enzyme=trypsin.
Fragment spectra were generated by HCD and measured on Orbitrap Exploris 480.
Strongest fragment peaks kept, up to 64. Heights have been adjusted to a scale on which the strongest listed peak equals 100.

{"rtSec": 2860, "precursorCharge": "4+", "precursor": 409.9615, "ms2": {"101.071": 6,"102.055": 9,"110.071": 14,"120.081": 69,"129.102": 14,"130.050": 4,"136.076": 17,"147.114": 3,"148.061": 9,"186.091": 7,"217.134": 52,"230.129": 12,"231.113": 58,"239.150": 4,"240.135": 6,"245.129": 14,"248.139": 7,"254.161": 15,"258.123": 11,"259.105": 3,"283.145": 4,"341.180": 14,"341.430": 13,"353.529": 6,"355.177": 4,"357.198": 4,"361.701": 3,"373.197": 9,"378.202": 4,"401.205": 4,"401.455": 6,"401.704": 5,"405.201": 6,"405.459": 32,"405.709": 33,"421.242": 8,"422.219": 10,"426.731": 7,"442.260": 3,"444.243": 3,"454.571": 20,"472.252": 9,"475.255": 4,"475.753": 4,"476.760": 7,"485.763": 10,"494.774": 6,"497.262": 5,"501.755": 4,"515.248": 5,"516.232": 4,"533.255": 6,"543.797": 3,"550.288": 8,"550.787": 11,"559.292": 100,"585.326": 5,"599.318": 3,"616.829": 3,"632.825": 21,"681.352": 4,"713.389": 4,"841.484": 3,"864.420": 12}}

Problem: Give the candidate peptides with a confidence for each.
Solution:
  QFPFPRPPHQKEE, 99%

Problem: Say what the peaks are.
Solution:
a_1	101.071
imm E	102.055
imm H	110.071
imm F	120.081
y_1-H2O	130.050
y_1	148.061
int FP-CO	217.134
int FP	245.129
a_2	248.139
int PR	254.161
b_2-H2O	258.123
b_2-NH3	259.105
y_11++++	341.180
y_11++++ isotope	341.430
b_3-H2O	355.177
y_9+++	373.197
b_6-H2O++	378.202
y_3	405.201
parent-H2O++++	405.459
parent-NH3++++	405.709
y_10+++	422.219
b_7-H2O++	426.731
y_11+++	454.571
b_8-H2O++	475.255
b_8-NH3++	475.753
b_12+++	497.262
y_8-H2O++	501.755
y_4-H2O	515.248
y_4-NH3	516.232
y_4	533.255
y_9-H2O++	550.288
y_9++	559.292
int PRPPH	585.326
y_10++	632.825
y_11++	681.352
int PRPPHQ	713.389
y_7	864.420